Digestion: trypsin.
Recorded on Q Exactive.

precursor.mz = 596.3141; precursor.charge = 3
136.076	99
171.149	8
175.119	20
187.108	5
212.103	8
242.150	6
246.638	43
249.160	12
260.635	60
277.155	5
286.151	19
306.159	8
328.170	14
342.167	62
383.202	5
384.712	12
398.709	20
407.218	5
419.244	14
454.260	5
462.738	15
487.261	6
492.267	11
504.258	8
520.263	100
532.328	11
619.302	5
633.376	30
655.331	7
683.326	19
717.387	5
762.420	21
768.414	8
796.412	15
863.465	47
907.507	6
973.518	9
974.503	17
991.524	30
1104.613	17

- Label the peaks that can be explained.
  175.119 → y1+ +R
306.159 → y2+ +M
419.244 → y3+ +L
532.328 → y4+ +I
633.376 → y5+ +T
762.420 → y6+ +E
863.465 → y7+ +T
991.524 → y8+ +Q
1104.613 → y9+ +L
286.151 → b2+ +RE
383.202 → b3+ +P
520.263 → b4+ +H
260.635 → b4++
683.326 → b5+ +Y
342.167 → b5++
796.412 → b6+ +L
398.709 → b6++
462.738 → b7++ +Q
973.518 → y8-H2O+
974.503 → y8-NH3+
487.261 → y8-H2O++
504.258 → b8-H2O++
619.302 → b10-H2O++
492.267 → a4+
655.331 → a5+
768.414 → a6+
242.150 → int(LQ)
249.160 → int(YL-CO)
277.155 → int(YL)
136.076 → Imm-Y

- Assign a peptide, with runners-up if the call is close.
  REPHYLQTETILMR
How sure: 99%
Runners-up: none in contention

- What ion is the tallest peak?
  At m/z 520.263 the ion is b4+, which denotes the first 4 residues (REPH), charge 1+.

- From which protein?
  Fructose-1,6-bisphosphatase (Pden_1876, A1B377), residues 292 to 305.